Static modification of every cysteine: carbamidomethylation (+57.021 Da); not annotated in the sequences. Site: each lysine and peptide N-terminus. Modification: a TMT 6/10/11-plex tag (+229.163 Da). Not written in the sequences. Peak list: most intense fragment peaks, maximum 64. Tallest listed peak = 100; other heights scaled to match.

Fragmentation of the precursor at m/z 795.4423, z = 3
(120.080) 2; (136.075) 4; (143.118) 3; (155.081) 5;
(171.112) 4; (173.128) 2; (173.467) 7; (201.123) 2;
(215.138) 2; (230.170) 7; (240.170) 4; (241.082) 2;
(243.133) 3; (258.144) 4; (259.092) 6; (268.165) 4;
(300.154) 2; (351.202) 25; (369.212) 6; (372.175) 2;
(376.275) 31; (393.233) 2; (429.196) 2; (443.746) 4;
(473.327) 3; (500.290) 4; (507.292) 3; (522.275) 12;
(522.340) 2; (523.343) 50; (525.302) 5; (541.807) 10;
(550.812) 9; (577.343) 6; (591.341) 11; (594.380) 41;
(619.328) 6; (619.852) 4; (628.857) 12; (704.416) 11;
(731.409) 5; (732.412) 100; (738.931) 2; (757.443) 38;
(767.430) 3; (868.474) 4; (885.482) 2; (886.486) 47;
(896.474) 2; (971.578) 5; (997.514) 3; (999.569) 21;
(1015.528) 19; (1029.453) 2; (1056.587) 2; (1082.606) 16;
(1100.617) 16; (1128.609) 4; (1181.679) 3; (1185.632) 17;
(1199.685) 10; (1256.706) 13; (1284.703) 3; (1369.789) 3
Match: YEPLPGLTVGLEEYAFK [very strong, 99%]
Modified residues: only the fixed ones; Theoretical neutral mass: 2383.3081 Da; Precursor mass error: -1.3 ppm; Explained intensity: 82%; From protein: Cytochrome b-c1 complex subunit 2, mitochondrial (CTHT_0007240, G0RYM7); Position in protein: 72-88; Species: Chaetomium thermophilum
Assigned peaks:
  376.275 y1
  523.343 y2
  594.380 y3
  757.443 y4
  443.746 y5++
  1015.528 y6
  1128.609 y7
  1185.632 y8
  1284.703 y9
  393.233 b1
  522.275 b2
  619.328 b3
  732.412 b4
  886.486 b6
  999.569 b7
  1100.617 b8
  1199.685 b9
  1256.706 b10
  1369.789 b11
  997.514 y6-H2O
  868.474 b6-H2O
  1082.606 b8-H2O
  1181.679 b9-H2O
  704.416 a4
  971.578 a7
  143.118 GL-CO internal
  155.081 PG internal
  171.112 GL internal
  173.128 TV-CO internal
  201.123 TV internal
  215.138 LT internal
  241.082 EE-H2O internal
  243.133 LE internal
  258.144 TVG internal
  259.092 EE internal
  268.165 LPG internal
  300.154 GLE internal
  369.212 PGLT internal
  372.175 LEE internal
  429.196 GLEE internal
  525.302 PGLTVG internal
  120.080 immonium F
  136.075 immonium Y
  230.170 cleaved tag

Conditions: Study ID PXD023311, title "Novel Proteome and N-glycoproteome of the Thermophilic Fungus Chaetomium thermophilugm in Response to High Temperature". Material from Thermochaetoides thermophila was analysed. The sample: strain: CGMCC 3.17990; material: mycelium; medium: CCM medium; time: 3 days growth; temperature: 30, 50 and 55 °C mixed in one TMT set; fraction: 5. The enzyme used for digestion was trypsin. How were the spectra acquired? On Q Exactive Plus, using HCD.